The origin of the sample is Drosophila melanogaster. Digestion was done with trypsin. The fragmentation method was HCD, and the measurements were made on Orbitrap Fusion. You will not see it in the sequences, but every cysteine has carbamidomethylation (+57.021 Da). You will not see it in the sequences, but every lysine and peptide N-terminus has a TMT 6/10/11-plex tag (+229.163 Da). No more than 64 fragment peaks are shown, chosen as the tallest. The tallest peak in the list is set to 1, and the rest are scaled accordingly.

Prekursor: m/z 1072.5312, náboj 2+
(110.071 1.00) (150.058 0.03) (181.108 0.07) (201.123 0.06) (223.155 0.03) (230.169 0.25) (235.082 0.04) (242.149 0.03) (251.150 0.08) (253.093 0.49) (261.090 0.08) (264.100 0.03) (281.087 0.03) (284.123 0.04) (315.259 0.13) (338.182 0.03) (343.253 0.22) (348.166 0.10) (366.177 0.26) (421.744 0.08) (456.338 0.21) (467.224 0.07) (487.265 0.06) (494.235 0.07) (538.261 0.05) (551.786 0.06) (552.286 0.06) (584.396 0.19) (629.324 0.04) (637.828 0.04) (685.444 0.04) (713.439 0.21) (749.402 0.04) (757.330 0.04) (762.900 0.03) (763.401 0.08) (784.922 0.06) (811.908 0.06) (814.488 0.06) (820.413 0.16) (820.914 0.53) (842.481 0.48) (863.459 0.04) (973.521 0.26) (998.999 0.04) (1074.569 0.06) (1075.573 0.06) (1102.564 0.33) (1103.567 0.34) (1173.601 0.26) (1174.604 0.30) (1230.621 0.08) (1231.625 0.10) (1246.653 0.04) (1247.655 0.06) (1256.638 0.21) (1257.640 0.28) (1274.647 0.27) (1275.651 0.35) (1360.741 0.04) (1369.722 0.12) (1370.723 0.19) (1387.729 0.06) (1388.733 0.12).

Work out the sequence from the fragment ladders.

The precursor appears at m/z 1072.5312 with charge 2+; its neutral mass is 2143.048 Da.

y series, C-terminal residue first, counted from water plus a proton (19.018):
y1 150.058: +131.040 = M
y2 264.100: +114.042 = N
y? 757.330: +493.230 = unidentified residues
What is left from the last y ion to MH+: 1386.73 = unidentified residues

b series read N-terminus first; origin at a proton (1.007):
b1 343.253: +342.246 = L/I with the terminal +229.16
b2 456.338: +113.085 = L/I
b3 584.396: +128.058 = Q
b4 713.439: +129.043 = E
b5 842.481: +129.042 = E
b6 973.521: +131.040 = M
b7 1102.564: +129.043 = E
b8 1173.601: +71.037 = A
b9 1274.647: +101.046 = T
b10 1387.729: +113.082 = L/I

So far the sequence reads LLQEEMEATL[493.230]NM, with masses in place of the unread parts. Leu and Ile weigh the same, so both are written L.

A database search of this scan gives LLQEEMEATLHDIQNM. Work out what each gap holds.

493.230 = HDIQ (calculated 493.228)
Total: 2143.049 Da calculated, 2143.048 Da from the precursor.

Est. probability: 0.99
Interpreted peaks: y1+ (150.058) | y2+ (264.100) | y6+ (757.330) | b1+ (343.253) | b2+ (456.338) | b3+ (584.396) | b4+ (713.439) | b5+ (842.481) | b6+ (973.521) | b7+ (1102.564) | b8+ (1173.601) | b9+ (1274.647) | b10+ (1387.729) | b11++ (762.900) | b12++ (820.413) | b9-H2O+ (1256.638) | b10-H2O+ (1369.722) | a1+ (315.259) | a4+ (685.444) | a5+ (814.488) | a7+ (1074.569) | a9+ (1246.653) | internal LH-CO (223.155) | internal LQ (242.149) | internal LH (251.150) | internal HD (253.093) | internal EM (261.090) | internal LHD (366.177) | internal TLHD (467.224) | internal HDIQ (494.235) | immonium H (110.071) | whole tag (230.169) | a7+ iso1 (1075.573) | b7+ iso1 (1103.567) | b8+ iso1 (1174.604) | b9-H2O+ iso1 (1257.640) | b9+ iso1 (1275.651) | b10-H2O+ iso1 (1370.723)